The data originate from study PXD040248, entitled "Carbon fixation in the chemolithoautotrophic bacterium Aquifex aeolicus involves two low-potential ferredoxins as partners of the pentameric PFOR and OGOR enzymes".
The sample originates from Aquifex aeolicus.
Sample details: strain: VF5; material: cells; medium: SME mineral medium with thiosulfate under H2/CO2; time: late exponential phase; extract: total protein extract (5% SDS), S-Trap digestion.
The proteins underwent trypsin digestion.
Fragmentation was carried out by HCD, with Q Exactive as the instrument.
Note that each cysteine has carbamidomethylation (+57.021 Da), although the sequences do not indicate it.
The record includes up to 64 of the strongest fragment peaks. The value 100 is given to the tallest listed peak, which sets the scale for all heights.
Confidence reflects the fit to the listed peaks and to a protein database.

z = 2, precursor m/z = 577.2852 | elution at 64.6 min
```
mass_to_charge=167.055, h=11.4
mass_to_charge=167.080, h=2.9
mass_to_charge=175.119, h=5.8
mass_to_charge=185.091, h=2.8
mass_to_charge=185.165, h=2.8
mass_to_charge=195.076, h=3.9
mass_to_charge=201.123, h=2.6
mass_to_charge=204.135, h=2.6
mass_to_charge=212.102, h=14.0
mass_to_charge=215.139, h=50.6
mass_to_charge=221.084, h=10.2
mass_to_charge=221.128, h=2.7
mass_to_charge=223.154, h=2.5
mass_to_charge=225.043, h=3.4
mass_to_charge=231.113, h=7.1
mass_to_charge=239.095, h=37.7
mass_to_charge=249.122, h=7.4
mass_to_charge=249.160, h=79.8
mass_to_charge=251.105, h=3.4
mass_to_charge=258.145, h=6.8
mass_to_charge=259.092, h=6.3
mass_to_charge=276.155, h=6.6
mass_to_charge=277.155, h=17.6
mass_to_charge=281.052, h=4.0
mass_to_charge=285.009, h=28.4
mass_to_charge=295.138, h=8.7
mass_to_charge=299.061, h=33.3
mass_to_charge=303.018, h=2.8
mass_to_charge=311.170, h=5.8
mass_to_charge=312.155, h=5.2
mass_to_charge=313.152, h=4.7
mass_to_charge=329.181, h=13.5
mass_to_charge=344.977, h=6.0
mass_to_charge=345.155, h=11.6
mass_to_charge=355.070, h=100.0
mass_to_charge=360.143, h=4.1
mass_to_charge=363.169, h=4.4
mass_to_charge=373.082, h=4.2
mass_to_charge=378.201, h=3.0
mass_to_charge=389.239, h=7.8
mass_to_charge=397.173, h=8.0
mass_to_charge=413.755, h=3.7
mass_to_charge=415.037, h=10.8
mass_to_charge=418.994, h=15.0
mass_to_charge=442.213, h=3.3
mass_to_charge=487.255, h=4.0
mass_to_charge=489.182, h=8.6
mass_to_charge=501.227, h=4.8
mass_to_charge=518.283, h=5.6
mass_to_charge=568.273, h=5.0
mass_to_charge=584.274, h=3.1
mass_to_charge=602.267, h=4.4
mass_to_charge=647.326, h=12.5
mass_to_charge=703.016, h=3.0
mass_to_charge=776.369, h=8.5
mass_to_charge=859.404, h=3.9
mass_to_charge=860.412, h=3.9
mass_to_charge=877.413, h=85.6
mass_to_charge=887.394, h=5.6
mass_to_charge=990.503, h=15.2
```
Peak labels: {"y2": 276.155, "y3": 389.239, "y4": 518.283, "y5": 647.326, "y6": 776.369, "y7": 877.413, "y8": 990.503, "b2": 277.155, "b3": 378.201, "y2-H2O": 258.145, "y7-H2O": 859.404, "b7-H2O": 860.412, "a2": 249.160, "p-H2O^2": 568.273, "internal TEE": 360.143, "internal TEEE": 489.182}
Best candidate: YLTEEEIEK 0.99
Bond coverage: 7 of 8 | Source protein: Adenylosuccinate lyase (purB, O66856) | Position in protein: 405-413 | Organism: Aquifex aeolicus | Stretches of unproven order: E8-K9